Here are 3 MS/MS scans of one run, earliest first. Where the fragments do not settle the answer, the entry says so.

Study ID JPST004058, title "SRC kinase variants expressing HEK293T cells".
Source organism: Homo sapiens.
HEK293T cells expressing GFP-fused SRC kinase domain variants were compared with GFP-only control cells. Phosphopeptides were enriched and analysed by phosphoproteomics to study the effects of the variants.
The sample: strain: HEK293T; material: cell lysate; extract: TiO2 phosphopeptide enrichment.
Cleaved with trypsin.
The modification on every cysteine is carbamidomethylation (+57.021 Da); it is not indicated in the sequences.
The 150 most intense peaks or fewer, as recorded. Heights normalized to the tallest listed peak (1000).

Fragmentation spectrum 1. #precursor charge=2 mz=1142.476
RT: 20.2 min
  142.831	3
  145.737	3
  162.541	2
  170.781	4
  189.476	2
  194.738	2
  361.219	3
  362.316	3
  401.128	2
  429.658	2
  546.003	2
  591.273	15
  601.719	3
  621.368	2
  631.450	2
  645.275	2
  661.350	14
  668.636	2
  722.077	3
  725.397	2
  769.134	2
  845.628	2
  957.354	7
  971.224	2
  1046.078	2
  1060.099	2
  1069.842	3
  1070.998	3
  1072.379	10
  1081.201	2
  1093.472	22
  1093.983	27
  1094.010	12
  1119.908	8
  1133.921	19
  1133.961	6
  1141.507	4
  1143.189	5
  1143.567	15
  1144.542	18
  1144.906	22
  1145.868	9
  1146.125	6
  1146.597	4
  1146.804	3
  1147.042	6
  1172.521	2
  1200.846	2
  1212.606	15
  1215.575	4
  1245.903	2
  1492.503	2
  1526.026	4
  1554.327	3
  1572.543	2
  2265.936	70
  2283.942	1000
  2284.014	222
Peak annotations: 661.35 is y6 | 1072.38 is b9 | 1093.47 is p-H3PO4^2+ | 1093.98 is p-H3PO4^2+ isotope | 1133.96 is p-NH3^2+ | 1212.61 is y11 | 2283.94 is p
Matches:
- MLENTDNSS[Phospho]PSTEHSQGLEK (unlikely)
- MLENTDNS[Phospho]SPSTEHSQGLEK (unlikely)
- MLENTDNSSPS[Phospho]TEHSQGLEK (unlikely)
The doubt is over which residue is modified.

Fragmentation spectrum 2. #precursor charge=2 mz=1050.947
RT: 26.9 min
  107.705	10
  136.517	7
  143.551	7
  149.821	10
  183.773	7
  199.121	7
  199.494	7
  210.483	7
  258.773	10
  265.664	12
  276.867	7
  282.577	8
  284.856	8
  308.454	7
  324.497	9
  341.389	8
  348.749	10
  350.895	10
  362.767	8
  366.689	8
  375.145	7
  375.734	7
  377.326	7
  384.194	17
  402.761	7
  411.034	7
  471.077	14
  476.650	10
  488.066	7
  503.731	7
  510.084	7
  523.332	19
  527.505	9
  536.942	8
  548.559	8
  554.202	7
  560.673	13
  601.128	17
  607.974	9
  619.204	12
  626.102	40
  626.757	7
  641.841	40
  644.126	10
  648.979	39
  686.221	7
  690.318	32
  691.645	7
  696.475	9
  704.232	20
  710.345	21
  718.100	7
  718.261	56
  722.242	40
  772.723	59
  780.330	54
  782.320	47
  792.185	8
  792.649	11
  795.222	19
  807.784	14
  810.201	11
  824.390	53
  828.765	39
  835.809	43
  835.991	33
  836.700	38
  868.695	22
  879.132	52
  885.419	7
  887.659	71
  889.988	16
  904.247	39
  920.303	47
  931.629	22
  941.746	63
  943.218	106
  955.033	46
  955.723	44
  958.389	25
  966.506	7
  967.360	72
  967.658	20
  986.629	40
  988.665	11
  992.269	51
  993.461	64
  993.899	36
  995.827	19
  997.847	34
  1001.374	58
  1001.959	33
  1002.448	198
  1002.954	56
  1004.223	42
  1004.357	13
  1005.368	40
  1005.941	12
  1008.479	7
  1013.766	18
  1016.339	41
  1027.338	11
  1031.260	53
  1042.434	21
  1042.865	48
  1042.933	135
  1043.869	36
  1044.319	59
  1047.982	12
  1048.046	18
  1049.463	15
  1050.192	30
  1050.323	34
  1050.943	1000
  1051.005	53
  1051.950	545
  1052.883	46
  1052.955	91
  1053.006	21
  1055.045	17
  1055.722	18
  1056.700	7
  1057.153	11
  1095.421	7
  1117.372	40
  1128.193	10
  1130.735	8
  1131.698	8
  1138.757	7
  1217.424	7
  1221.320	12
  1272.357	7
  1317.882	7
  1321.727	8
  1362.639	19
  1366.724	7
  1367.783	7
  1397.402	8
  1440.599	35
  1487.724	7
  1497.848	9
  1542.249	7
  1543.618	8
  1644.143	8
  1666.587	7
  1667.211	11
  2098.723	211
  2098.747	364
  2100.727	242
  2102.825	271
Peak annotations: 523.33 is y4 | 722.24 is b7-H3PO4 | 966.51 is y9-H2O | 1001.96 is p-H3PO4^2+ | 1016.34 is b9 | 1042.43 is p-NH3^2+ | 1050.94 is p^2+ | 1117.37 is b10
Matches:
- S[Phospho]AESPTS[Phospho]PVTSETGSTFKK (unlikely)
- S[Phospho]AESPTSPVTSETGS[Phospho]TFKK (unlikely)
- S[Phospho]AES[Phospho]PTSPVTSETGSTFKK (unlikely)
The doubt is over which residue is modified.

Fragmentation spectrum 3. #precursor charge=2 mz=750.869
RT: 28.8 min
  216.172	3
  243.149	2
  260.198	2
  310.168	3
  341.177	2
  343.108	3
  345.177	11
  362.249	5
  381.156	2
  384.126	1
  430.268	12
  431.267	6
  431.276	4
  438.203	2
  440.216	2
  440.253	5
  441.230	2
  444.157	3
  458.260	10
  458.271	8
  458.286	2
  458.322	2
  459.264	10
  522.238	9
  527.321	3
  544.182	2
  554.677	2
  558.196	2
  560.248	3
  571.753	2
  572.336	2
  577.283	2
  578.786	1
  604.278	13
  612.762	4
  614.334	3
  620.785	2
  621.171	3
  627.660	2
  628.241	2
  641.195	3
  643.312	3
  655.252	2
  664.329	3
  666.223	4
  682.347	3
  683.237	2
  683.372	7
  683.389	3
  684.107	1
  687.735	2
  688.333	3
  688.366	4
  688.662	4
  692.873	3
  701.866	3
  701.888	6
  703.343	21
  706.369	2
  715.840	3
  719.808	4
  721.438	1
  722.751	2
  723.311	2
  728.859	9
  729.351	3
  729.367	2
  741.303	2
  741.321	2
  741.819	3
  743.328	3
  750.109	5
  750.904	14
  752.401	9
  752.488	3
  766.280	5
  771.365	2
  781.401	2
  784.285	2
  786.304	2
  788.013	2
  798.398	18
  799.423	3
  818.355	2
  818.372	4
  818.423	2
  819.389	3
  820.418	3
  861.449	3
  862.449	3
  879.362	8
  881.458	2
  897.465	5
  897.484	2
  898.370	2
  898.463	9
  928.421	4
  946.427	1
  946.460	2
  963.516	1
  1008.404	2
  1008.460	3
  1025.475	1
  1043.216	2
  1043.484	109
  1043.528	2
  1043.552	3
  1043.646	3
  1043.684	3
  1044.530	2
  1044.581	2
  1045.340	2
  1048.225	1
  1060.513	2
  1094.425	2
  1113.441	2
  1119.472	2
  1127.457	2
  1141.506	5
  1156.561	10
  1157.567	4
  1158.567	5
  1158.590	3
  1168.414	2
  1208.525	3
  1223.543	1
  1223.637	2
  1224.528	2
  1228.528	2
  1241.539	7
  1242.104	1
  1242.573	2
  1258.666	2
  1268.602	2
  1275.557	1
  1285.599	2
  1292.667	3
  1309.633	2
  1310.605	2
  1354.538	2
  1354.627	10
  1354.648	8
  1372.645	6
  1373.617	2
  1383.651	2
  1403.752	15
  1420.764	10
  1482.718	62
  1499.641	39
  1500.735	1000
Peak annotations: 260.20 is y2 | 345.18 is b3 | 430.27 is a4 | 431.27 is a4 isotope | 440.25 is b4-H2O | 441.23 is b4-NH3 | 458.26 is b4 | 522.24 is y8^2+ | 578.79 is y9^2+ | 604.28 is y4 | 612.76 is b10-NH3^2+ | 643.31 is y10^2+ | 683.37 is b6 | 701.89 is p-H3PO4^2+ | 703.34 is y5 | 798.40 is b7 | 818.37 is y6 | 897.47 is b8 | 928.42 is y7-H2O | 946.43 is y7 | 1025.48 is y8-H2O | 1043.48 is y8 | 1156.56 is y9 | 1157.57 is y9 isotope | 1158.57 is y9 2nd isotope | 1223.54 is b10-H2O | 1224.53 is b10-NH3 | 1241.54 is b10 | 1285.60 is y10 | 1354.63 is b11 | 1372.65 is y11 | 1500.74 is p
Matches:
- KSELPQDVY[Phospho]TIK (probable)
Modifications: phosphorylation on Y9
Bonds covered: 10 of 11